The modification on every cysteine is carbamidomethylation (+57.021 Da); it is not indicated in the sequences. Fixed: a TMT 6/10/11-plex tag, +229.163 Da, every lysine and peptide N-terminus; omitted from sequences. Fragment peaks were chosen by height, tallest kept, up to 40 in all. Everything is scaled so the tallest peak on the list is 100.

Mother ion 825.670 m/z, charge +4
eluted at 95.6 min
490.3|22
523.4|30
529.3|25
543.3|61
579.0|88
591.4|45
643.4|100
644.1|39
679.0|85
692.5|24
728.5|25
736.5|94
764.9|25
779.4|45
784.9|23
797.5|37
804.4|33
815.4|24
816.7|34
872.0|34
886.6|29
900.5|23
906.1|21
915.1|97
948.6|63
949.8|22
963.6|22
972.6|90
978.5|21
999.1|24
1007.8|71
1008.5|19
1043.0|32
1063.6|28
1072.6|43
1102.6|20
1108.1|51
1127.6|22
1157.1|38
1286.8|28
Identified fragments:
mz,ion
490.3,y2 +NK
591.4,y3 +T
728.5,y4 +H
815.4,y5 +S
886.6,y6 +A
1102.6,y8 +DT
779.4,y13^2
915.1,y16^2 +GVD
972.6,y17^2 +N(deam)
1072.6,y19^2 +EA
1108.1,y20^2 +A
784.9,y21^3 +H
692.5,b4
948.6,b6 +QQ
543.3,b7^2 +H
579.0,b8^2 +A
643.4,b9^2 +E
679.0,b10^2 +A
736.5,b11^2 +N(deam)
764.9,b12^2 +G
872.0,b14^2 +VD
900.5,b15^2 +G
1043.0,b18^2 +VDA
1157.1,b20^2 +LD
906.1,y16-18^2
963.6,y17-18^2
1063.6,y19-18^2
1007.8,b17^2 or y18^2
1286.8,y10 or b23^2
949.8,b6 13C
Possible peptides:
1) YSVLQQHAEAN(deam)GVDGVDALDTASHTNK, probability 98%
Modified residues: deamidation on N11
Molecular formula: C135[13C]8H225N37[15N]2O50
Calculated monoisotopic mass: 3298.6472 Da
Explained intensity: 83%
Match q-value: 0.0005
Protein: Sortilin (SORT1, Q99523)
Position in protein: 792-818
Species: Homo sapiens
Neutral mass: 3298.651 Da
Order not fixed by the main ion series: Y1-L4, V13-D14, V16-A18, N26-K27

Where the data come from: The biological material was derived from Homo sapiens. Sample details: run type: fraction series; strain: Jurkat; material: cells; health: T-cell acute lymphoblastic leukemia cell line; time: 4 hours; tmt channels: vehicle (DMSO) x3, ALV1 1 µM, ALV2 1 µM; fraction: 7. Peptides were generated by digestion with trypsin. Measured on Orbitrap Fusion Lumos (CID). Fragment m/z values are accurate only to about 0.5.